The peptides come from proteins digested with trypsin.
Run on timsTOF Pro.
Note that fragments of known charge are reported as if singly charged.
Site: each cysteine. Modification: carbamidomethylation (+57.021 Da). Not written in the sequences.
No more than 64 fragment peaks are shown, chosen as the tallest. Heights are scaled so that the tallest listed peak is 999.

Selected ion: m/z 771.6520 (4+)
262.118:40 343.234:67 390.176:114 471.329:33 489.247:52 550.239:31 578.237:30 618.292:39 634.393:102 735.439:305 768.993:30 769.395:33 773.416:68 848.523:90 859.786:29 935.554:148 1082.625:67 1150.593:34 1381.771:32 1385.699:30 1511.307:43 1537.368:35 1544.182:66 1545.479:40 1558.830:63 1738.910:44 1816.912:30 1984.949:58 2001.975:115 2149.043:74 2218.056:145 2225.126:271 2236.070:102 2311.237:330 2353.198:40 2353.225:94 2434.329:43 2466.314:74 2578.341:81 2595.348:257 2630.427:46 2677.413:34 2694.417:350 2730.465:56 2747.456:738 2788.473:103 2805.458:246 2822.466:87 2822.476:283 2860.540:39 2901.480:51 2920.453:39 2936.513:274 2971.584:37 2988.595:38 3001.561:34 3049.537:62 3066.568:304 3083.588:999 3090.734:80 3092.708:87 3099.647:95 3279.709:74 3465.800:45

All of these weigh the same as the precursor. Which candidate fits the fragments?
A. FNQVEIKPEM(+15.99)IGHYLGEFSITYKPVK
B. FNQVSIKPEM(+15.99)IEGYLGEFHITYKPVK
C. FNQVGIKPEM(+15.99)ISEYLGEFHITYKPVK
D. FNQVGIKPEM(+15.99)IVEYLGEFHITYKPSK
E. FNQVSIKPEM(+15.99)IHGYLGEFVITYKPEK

Option: A; peptide: FNQVEIKPEM(+15.99)IGHYLGEFSITYKPVK. Match counts for b and y ions: 23 for A, 13 for B, 13 for C, 7 for D and 7 for E.

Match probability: 98%
Fragment assignments:
  262.12 b2
  343.23 y3
  390.18 b3
  471.33 y4
  489.25 b4
  618.29 b5
  634.39 y5
  735.44 y6
  848.52 y7
  935.55 y8
  1082.63 y9
  1381.77 y12
  1738.91 y15
  1984.95 b17-NH3
  2001.98 b17
  2149.04 b18
  2218.06 b19-H2O
  2225.13 y19
  2236.07 b19
  2353.23 y20
  2466.31 y21
  2578.34 y22-NH3
  2595.35 y22
  2630.43 y23-CH4SO
  2677.41 y23-NH3
  2694.42 y23
  2805.46 y24-NH3
  2822.48 y24
  2920.45 b25-NH3
  2936.51 y25
  3083.59 prec